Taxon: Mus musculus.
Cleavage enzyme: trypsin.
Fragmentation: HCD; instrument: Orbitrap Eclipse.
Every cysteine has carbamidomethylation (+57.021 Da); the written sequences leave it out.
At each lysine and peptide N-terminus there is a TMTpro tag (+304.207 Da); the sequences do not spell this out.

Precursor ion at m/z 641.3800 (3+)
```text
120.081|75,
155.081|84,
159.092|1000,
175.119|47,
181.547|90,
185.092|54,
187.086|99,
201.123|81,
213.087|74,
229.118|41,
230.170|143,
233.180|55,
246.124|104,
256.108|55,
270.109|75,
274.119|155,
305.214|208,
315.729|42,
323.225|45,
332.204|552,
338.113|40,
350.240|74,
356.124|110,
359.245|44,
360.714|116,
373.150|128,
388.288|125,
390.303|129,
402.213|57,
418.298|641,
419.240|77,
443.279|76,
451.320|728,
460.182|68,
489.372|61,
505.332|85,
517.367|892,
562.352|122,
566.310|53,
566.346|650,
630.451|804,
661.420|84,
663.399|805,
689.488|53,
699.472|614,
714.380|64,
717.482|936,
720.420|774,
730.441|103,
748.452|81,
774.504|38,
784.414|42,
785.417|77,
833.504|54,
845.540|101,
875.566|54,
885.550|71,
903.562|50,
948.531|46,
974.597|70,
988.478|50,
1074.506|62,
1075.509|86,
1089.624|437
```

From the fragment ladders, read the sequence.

At charge 3+, a precursor m/z of 641.3800 gives a neutral mass of 1921.118 Da.

Start at 19.018 (water plus a proton) and follow the y series from the C-terminus:
y1 451.320: +432.302 = K(+304.21)
y2 566.346: +115.026 = D
y3 663.399: +97.053 = P
y4 720.420: +57.021 = G
y5 833.504: +113.084 = L/I
y6 948.531: +115.027 = D
MH+ exceeds the last y ion by 973.59, corresponding to an open gap

b series from the N-terminal end, starting value H+ (1.007):
b1 418.298: +417.291 = L/I with the terminal +304.21
b2 517.367: +99.069 = V
b3 630.451: +113.084 = L/I
b4 717.482: +87.031 = S
b5 903.562: +186.080 = W
b6 974.597: +71.035 = A
b7 1089.624: +115.027 = D

The match is the peptide LVLSWADLGPDK. Its calculated mass is 1921.117 Da. The ladders do not distinguish L from I.

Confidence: 0.99
Fragment ions:
155.081: int(GP)
159.092: imm W
185.092: int(PD-CO)
201.123: int(LS)
213.087: int(PD)
229.118: int(DL)
246.124: int(SW-CO)
256.108: int(SW-H2O)
270.109: int(GPD)
274.119: int(SW)
305.214: cleaved tag
332.204: y_3 2+
360.714: y_4 2+
373.150: int(WAD)
390.303: a_1
418.298: b_1
451.320: y_1
460.182: int(SWAD)
489.372: a_2
517.367: b_2
566.346: y_2
630.451: b_3
663.399: y_3
689.488: a_4
699.472: b_4-H2O
717.482: b_4
720.420: y_4
833.504: y_5
875.566: a_5
885.550: b_5-H2O
903.562: b_5
948.531: y_6
974.597: b_6
1089.624: b_7